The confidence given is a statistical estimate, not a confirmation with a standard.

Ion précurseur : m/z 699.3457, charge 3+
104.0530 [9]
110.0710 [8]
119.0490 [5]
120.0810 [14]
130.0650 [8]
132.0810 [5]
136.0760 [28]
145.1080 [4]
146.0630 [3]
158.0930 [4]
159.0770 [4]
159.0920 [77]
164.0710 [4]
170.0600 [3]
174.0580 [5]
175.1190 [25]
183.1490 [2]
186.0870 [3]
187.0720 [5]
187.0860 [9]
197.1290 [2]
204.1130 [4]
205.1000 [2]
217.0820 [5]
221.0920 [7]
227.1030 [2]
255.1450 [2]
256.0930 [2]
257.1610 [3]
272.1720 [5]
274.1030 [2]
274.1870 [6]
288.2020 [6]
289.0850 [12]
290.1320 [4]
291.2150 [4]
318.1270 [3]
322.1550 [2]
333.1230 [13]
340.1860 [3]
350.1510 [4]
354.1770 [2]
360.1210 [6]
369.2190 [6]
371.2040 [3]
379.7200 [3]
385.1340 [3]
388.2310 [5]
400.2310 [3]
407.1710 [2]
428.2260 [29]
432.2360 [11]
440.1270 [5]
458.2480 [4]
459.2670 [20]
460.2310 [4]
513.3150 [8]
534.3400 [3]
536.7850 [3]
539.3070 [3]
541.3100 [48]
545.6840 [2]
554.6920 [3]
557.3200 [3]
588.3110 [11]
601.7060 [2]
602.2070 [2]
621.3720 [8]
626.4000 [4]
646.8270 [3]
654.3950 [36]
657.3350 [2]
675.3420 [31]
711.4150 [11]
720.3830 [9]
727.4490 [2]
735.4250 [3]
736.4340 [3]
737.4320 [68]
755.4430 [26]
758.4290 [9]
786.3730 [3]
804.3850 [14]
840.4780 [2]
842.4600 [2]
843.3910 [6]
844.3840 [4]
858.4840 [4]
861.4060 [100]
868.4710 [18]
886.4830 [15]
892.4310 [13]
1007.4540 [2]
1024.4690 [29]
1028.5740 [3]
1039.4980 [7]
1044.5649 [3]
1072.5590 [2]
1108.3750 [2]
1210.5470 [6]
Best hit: (itraq4)-GPELLTMW(ox)FGESEANVR [95%]
Elemental formula: C90[13C]3H142N23[15N]O29S
Calculated mass: 2095.0166 Da
Precursor mass error: -0.6 ppm
Matched intensity: 67%
Backbone bonds with an ion: 13 of 16
Species: Mus musculus
Observed mass: 2095.015 Da
Order not fixed by the main ion series: G1-E3, W8-F9
Peak labels:
imm. M: 104.0530
imm. F: 120.0810
cleaved tag: 145.1080
y1-NH3+: 158.0930
int GE-CO: 159.0770
imm. W: 159.0920
y1+: 175.1190
int AN: 186.0870
int GE: 187.0720
int ES: 217.0820
int PE: 227.1030
int GES-H2O: 256.0930
y2-NH3+: 257.1610
int GES: 274.1030
y2+: 274.1870
int W(ox)F-CO: 322.1550
int PEL: 340.1860
int W(ox)F: 350.1510
y3-NH3+: 371.2040
y3+: 388.2310
a3+: 400.2310
int W(ox)FG: 407.1710
b3+: 428.2260
y4+: 459.2670
a4+: 513.3150
b4+: 541.3100
y5+: 588.3110
a5+: 626.4000
b5+: 654.3950
y6-H2O+: 657.3350
y6+: 675.3420
a6+: 727.4490
b6-H2O+: 737.4320
b6+: 755.4430
y7-H2O+: 786.3730
y7+: 804.3850
y8-H2O+: 843.3910
y8-NH3+: 844.3840
a7+: 858.4840
y8+: 861.4060
b7-H2O+: 868.4710
b7+: 886.4830
y10+: 1210.5470

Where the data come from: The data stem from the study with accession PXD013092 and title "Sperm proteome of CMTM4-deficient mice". Species: Mus musculus. The sample: material: sperm; itraq mix: Cmtm4 knockout and wild type. Enzymatic digestion was performed using trypsin. The data come from Q Exactive.